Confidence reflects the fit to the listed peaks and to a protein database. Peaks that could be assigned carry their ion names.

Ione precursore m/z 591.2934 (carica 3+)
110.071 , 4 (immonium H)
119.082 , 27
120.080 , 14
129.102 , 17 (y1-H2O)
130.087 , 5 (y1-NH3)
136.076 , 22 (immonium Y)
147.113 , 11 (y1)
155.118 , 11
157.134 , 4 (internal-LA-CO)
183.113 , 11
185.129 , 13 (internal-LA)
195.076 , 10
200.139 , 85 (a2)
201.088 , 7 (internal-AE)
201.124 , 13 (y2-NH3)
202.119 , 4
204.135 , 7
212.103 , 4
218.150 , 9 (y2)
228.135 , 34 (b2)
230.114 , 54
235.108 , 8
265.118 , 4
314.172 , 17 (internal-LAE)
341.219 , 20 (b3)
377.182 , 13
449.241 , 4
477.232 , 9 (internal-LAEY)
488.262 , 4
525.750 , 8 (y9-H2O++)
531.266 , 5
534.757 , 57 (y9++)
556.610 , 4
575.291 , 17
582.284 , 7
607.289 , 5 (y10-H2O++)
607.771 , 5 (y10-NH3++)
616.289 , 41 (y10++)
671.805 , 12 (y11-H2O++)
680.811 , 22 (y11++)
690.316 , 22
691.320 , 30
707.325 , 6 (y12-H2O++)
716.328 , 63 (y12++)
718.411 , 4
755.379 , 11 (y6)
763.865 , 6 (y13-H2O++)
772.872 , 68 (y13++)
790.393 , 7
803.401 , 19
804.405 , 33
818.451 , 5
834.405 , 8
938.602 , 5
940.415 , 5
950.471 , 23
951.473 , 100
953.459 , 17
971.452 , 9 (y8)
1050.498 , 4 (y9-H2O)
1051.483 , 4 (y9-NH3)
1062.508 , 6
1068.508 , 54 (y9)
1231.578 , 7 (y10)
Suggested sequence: NLLAEYPSEHRDEAK (confidence 0.99)
PTMs: none
Molecular formula: C76H118N22O27
Theoretical neutral mass: 1770.8537 Da
Precursor error: +2.6 ppm
Intensity explained: 57%
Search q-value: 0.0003
From protein: S-adenosylmethionine:tRNA ribosyltransferase-isomerase (queA, F0RDQ5)
Organism: Cellulophaga lytica
Stretches of unproven order: N1-L2, S8-E9, H10-E13

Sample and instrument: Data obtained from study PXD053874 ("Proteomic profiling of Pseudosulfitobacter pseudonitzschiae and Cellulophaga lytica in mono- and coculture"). Species listed for the study: Cellulophaga lytica and Pseudosulfitobacter pseudonitzschiae. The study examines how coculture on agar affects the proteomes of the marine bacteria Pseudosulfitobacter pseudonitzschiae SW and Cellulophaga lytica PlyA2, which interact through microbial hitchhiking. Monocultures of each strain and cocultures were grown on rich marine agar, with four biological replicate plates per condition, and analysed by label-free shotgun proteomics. Protease: trypsin. Fragmentation: HCD; instrument: Orbitrap Exploris 480.